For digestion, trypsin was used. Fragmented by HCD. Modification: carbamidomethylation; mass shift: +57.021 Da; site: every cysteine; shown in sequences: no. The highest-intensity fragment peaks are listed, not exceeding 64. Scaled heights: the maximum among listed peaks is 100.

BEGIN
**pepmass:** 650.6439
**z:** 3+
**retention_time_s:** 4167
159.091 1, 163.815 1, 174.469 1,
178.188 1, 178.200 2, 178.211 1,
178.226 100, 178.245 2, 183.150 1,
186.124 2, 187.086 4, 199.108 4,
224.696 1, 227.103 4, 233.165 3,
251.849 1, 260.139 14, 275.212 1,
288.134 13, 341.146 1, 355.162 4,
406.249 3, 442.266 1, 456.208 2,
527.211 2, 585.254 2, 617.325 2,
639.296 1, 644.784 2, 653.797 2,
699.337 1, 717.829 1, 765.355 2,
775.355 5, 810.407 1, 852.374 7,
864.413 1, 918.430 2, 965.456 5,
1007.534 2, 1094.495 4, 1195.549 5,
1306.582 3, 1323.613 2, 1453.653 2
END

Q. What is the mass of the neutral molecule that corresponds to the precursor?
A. 1948.910 Da, where the mass equals 3 times (m/z − 1.00728).

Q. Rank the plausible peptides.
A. TWLPEQTEISDEDMKK (confidence 99%)

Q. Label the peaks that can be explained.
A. y2 at 275.212; y3 at 406.249; y6 at 765.355; y7 at 852.374; y8 at 965.456; y9 at 1094.495; y10 at 1195.549; y11 at 1323.613; y13²⁺ at 775.355; b2 at 288.134; y11-NH3 at 1306.582; y11-NH3²⁺ at 653.797; y12-H2O²⁺ at 717.829; a2 at 260.139; internal PEQ at 355.162; internal PEQT at 456.208; internal PEQTE at 585.254; immonium W at 159.091